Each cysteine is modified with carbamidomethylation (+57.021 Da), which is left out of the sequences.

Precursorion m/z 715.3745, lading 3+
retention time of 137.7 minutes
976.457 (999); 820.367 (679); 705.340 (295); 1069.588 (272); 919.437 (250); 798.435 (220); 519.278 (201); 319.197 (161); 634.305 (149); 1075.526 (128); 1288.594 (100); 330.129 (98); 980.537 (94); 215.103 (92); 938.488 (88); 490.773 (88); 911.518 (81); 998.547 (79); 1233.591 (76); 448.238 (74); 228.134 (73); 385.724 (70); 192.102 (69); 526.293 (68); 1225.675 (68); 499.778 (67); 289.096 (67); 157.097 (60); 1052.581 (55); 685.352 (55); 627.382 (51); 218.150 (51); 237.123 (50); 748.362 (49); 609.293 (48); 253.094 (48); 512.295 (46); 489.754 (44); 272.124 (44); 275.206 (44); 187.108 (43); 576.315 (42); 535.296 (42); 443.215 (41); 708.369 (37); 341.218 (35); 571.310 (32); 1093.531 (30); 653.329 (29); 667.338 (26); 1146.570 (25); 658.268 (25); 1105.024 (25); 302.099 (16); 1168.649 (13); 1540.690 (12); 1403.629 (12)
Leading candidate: VDDLKNILSAVGVDADAETAK
ID confidence: confident
Chemical formula: C91H154N24O35
Backbone bonds with an ion: 18 of 20
Species: Caenorhabditis elegans
Peak labels:
* 157.097 = int. VG
* 187.108 = a2
* 215.103 = b2
* 218.150 = y2
* 228.134 = int. NI
* 272.124 = int. GVD
* 302.099 = int. DAD
* 319.197 = y3
* 330.129 = b3
* 341.218 = int. NIL
* 443.215 = b4
* 448.238 = y4
* 490.773 = b9-H2O 2+
* 499.778 = b9 2+
* 519.278 = y5
* 526.293 = b10-H2O 2+
* 535.296 = b10 2+
* 571.310 = b5
* 576.315 = b11-NH3 2+
* 634.305 = y6
* 667.338 = b6-H2O
* 685.352 = b6
* 705.340 = y7
* 798.435 = b7
* 820.367 = y8
* 911.518 = b8
* 919.437 = y9
* 976.457 = y10
* 980.537 = b9-H2O
* 998.547 = b9
* 1069.588 = b10
* 1075.526 = y11
* 1146.570 = y12
* 1168.649 = b11
* 1225.675 = b12
* 1233.591 = y13

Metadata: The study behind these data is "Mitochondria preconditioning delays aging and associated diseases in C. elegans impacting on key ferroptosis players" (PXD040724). The sample comes from Caenorhabditis elegans. The sample: material: whole worms; extract: tryptic digest of worm lysate. The proteins had been digested by trypsin. Instrument: Q Exactive.